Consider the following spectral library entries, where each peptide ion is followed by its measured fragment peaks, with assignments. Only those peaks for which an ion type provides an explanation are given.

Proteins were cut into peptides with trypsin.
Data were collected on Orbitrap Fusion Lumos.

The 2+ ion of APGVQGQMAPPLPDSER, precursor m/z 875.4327
141.102 51 a2
155.081 46 int. PG
169.097 58 b2
175.118 62 y1
226.118 131 b3
254.149 70 int. PGV
297.192 128 a4
314.146 32 int. QGQ
325.186 67 b4
382.208 99 int. PGVQ
391.192 178 y3
453.245 56 b5
455.735 37 y8(2+)
567.286 33 int. PGVQGQ
586.246 37 y5-NH3
603.272 196 y5
638.323 40 b7
769.365 77 b8
813.406 122 y7
892.445 32 y8-H2O
893.436 107 y8-NH3
910.460 999 y8
981.493 264 y9
1112.536 158 y10
1240.595 48 y11
1297.617 352 y12
1425.671 138 y13
1581.768 36 y15
Chance of being right: 99%

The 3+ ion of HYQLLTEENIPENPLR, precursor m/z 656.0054
102.055 35 imm. E
110.071 35 imm. H
175.119 35 y1
199.107 25 int. PE-CO
226.082 22 int. EN-H2O
227.103 23 int. PE
231.097 27 int. TE
242.150 21 int. QL
244.094 17 int. EN
301.129 44 b2
341.143 32 int. PEN
368.229 22 y3-NH3
385.255 46 y3
411.177 46 b3-H2O
429.188 44 b3
482.272 25 y4-NH3
499.299 113 y4
542.272 120 b4
628.340 84 y5
708.364 40 y6-NH3
725.393 999 y6
738.391 100 b6-H2O
756.399 45 b6
838.477 30 y7
867.435 68 b7-H2O
885.445 69 b7
952.521 36 y8
1014.488 115 b8
1081.553 18 y9
1100.534 21 a9
1128.529 148 b9
Chance of being right: 99%